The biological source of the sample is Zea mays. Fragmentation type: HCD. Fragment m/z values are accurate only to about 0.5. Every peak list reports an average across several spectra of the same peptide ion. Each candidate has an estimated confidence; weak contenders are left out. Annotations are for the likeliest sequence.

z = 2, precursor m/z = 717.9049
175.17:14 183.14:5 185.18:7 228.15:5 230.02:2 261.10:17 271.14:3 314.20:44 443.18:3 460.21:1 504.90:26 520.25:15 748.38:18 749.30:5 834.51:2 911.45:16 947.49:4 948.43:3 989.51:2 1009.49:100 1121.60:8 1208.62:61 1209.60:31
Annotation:
- 175.17: y1+
- 271.14: y2-NH3+
- 314.20: b3+
- 504.90: y8++
- 520.25: y4+
- 748.38: y6+
- 749.30: y6+ M+1
- 911.45: y7+
- 1121.60: y9+
- 1208.62: y10+
- 1209.60: y10+ M+1
Top hit: LISIPYVEMTLR
Certainty: 0.99
Modified residues: none | Bond coverage: 7 of 11